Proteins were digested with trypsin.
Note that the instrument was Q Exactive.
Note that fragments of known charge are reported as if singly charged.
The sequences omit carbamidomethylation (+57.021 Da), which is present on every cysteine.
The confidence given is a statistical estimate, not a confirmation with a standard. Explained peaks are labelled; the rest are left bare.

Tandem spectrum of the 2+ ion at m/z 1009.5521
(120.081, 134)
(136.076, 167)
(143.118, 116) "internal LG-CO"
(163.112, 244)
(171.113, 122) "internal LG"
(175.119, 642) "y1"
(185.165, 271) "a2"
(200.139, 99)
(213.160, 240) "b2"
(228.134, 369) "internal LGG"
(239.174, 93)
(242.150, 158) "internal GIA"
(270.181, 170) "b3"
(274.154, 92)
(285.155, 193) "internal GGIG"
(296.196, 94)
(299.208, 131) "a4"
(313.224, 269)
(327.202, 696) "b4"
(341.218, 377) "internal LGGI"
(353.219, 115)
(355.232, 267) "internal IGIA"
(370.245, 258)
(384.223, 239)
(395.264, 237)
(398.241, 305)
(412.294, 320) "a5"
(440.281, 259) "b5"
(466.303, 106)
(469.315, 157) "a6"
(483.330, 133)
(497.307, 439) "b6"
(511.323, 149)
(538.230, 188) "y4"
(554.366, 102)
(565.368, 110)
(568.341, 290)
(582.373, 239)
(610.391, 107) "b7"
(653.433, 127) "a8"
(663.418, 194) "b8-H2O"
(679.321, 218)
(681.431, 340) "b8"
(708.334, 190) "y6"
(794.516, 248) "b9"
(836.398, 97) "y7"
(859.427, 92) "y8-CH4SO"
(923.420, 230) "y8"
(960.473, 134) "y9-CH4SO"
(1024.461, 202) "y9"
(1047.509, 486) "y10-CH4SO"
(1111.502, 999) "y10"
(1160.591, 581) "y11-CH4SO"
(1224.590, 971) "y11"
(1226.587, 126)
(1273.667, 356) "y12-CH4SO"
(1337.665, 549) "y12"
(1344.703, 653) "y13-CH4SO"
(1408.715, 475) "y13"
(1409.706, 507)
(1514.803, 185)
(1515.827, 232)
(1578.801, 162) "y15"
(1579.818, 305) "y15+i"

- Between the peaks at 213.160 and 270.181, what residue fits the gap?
  The step is 57.021; glycine (G) has residue mass 57.021 and matches it.

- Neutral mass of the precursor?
  The neutral mass is 2017.090 Da, from (m/z − 1.00728) × 2.

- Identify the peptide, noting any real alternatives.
  1) VLGGIGIAIISTSQGIM[+15.9949]TDR	near certain, 99%

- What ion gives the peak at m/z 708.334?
  m/z 708.334, ion y6, the last 6 residues (GIMTDR), charge 1+.